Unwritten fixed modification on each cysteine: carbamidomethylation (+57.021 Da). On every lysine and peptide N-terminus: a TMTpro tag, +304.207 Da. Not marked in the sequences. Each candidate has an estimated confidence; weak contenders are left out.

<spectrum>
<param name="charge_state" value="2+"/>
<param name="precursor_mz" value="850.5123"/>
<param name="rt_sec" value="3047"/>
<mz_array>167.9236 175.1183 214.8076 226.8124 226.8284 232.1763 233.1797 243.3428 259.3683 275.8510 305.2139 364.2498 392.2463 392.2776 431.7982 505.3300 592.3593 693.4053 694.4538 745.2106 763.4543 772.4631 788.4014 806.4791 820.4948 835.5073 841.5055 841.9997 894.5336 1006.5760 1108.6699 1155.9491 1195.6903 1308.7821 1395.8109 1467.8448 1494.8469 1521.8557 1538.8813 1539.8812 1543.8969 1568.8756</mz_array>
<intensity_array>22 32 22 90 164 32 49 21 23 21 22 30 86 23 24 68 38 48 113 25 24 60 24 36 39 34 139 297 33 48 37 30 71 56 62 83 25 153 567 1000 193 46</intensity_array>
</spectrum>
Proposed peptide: SISTIAESKR
P(correct): 0.99
Molecular formula: C61[13C]14H132N16[15N]4O23
Intensity explained: 29%
Backbone bonds with an ion: 7 of 9
Neutral mass: 1699.010 Da
Ions assigned: parent-NH3 2+ at 841.9997 | parent-H2O 2+ at 841.5055 | y3 at 694.4538 | b1 at 392.2463 | y8 at 1195.6903 | b2 at 505.3300 | y9 at 1308.7821 | b7 at 1006.5760 | b4 at 693.4053 | b3 at 592.3593 | y7 at 1108.6699 | b5 at 806.4791 | y5 at 894.5336 | y1 at 175.1183 | a1 at 364.2498 | b9 2+ at 763.4543 | tag ion at 305.2139

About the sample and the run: Protease used: trypsin. The mass spectrometer used for acquisition was Orbitrap Fusion Lumos.